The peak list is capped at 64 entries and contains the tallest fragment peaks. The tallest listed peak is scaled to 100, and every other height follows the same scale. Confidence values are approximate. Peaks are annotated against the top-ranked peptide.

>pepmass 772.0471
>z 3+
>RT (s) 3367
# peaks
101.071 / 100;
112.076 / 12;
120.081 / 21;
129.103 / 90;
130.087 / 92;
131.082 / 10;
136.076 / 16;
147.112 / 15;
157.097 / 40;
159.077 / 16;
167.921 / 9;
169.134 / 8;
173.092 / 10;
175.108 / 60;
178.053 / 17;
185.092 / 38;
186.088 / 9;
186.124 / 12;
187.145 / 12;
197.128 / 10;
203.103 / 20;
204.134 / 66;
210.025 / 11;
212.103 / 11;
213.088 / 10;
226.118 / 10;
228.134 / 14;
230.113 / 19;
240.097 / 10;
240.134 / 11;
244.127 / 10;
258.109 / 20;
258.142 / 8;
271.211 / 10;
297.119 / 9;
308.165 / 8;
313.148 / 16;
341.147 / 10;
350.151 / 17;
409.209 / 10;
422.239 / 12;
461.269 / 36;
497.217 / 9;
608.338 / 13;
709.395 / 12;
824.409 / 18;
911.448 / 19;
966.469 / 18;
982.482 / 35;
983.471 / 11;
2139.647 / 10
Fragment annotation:
147.112  y1 +K
204.134  y2 +G
461.269  y5 +SGI
608.338  y6 +F
709.395  y7 +T
824.409  y8 +D
911.448  y9 +S
982.482  y10 +A
203.103  b2 +TT
129.103  y1-H2O
130.087  y1-NH3
186.124  y2-H2O
983.471  y19-NH3++
185.092  b2-H2O
313.148  b3-H2O
175.108  a2
131.082  internal-AS-CO
159.077  internal-AS
173.092  internal-TA
186.088  internal-AN
212.103  internal-TQ-H2O
228.134  internal-GIG
230.113  internal-TQ
240.097  internal-QE-H2O
240.134  internal-SGI-H2O
244.127  internal-DK
258.109  internal-QE
258.142  internal-SGI
101.071  imm. Q
120.081  imm. F
Sequences that fit:
  TTQETIDKTANQASDTFSGIGK as its M+1 isotope | probable, 90%
Elemental formula: C96H157N27O39
Intensity explained: 75%
Order not shown by the fragments: Q3-Q12, S18-I20

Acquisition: Sample species: Homo sapiens. Sample details: material: colon tissue; method: LC-MS/MS, Q Exactive HF. The enzyme used for digestion was trypsin. Tandem mass spectra were obtained by HCD.